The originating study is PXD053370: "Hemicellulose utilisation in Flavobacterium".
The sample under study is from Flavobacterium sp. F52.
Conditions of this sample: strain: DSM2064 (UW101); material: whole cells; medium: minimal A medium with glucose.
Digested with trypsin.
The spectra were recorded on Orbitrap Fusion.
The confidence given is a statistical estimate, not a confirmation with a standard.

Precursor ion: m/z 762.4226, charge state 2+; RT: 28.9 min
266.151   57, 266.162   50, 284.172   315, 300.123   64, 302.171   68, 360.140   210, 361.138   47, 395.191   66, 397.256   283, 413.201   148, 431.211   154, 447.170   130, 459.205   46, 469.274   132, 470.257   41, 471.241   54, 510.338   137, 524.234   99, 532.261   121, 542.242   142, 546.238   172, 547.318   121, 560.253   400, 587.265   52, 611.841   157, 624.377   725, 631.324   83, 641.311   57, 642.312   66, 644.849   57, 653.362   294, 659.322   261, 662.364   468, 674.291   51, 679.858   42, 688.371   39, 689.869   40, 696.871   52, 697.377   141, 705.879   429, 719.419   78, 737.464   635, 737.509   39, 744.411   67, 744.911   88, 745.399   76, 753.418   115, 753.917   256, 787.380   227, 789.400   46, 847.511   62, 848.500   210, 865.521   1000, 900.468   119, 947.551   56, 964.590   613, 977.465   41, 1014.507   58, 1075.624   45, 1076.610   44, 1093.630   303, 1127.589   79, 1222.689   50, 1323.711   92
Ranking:
#1 LSTEEVQINIIHK, 99%
Precursor mass error: -3.2 ppm; Intensity explained: 82%; Bonds covered: 11 of 12; Protein match: Translation initiation factor IF-2 (infB, A0A444VUC0); Order not fixed by the main ion series: H12-K13
Peaks accounted for:
- 865.521: y7
- 624.377: y5
- 737.464: y6
- 964.590: y8
- 662.364: y11++
- 705.879: y12++
- 560.253: b5
- 284.172: y2
- 1093.630: y9
- 653.362: y11-H2O++
- 397.256: y3
- 659.322: b6
- 787.380: b7
- 360.140: int. TEE
- 848.500: y7-NH3
- 611.841: y10++
- 431.211: b4
- 413.201: b4-H2O
- 542.242: b5-H2O
- 510.338: y4
- 469.274: int. QINI
- 447.170: int. STEE
- 532.261: a5
- 547.318: y9++
- 900.468: b8
- 753.418: p-H2O++
- 1323.711: y11
- 631.324: a6
- 1127.589: b10
- 302.171: b3
- 1014.507: b9
- 641.311: b6-H2O
- 696.871: y12-H2O++
- 266.162: y2-H2O
- 459.205: int. TEEV
- 1075.624: y9-H2O
- 1076.610: y9-NH3
- 470.257: int. EVQI